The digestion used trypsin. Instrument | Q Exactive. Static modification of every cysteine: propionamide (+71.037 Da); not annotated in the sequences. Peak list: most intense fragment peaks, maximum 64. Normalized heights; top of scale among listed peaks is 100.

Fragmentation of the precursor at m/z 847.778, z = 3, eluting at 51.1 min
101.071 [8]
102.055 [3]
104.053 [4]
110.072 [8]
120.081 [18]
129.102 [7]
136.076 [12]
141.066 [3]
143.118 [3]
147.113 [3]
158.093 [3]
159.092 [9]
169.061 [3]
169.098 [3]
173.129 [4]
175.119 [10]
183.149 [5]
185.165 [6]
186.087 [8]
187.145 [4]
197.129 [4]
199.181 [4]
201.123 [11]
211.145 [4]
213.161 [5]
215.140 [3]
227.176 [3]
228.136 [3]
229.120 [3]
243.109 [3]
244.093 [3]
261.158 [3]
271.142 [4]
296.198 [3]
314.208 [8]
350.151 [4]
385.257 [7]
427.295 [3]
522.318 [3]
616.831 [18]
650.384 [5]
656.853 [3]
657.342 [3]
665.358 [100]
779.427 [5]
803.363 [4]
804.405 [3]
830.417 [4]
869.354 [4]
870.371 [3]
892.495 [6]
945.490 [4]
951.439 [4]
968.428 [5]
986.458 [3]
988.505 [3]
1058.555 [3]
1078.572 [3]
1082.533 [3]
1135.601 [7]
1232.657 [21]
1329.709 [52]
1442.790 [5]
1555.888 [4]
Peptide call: ANQDDELTVILPPGWLEQHPLR [99%]
Modified residues: none | Calculated mass: 2540.3023 Da | Share of listed intensity explained: 79% | Bonds covered: 13 of 21 | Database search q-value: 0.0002 | Observed mass: 2540.312 Da | Residues the ladder does not order: A1-N2, Q3-V9, P20-L21
Fragment assignments: Imm-Q (101.071), Imm-E (102.055), Imm-H (110.072), a2 (158.093), Imm-W (159.092), b2-NH3 (169.061), internal-TV-CO (173.129), y1 (175.119), internal-LP-CO (183.149), internal-VI-CO (185.165), b2 (186.087), internal-LT-CO (187.145), internal-LT-H2O (197.129), internal-IL-CO (199.181), internal-TV (201.123), internal-LP (211.145), internal-VI (213.161), internal-LT (215.140), internal-IL (227.176), internal-NQ (243.109), internal-QD (244.093), internal-LTV-H2O (296.198), internal-LTV (314.208), y3 (385.257), internal-LTVI (427.295), y4 (522.318), y10^2 (616.831), y5 (650.384), y11-NH3^2 (656.853), y11^2 (665.358), y6 (779.427), b8-H2O (869.354), y7 (892.495), b9-H2O (968.428), b9 (986.458), y8 (1078.572), y9 (1135.601), y10 (1232.657), y11 (1329.709), y12 (1442.790), y13 (1555.888)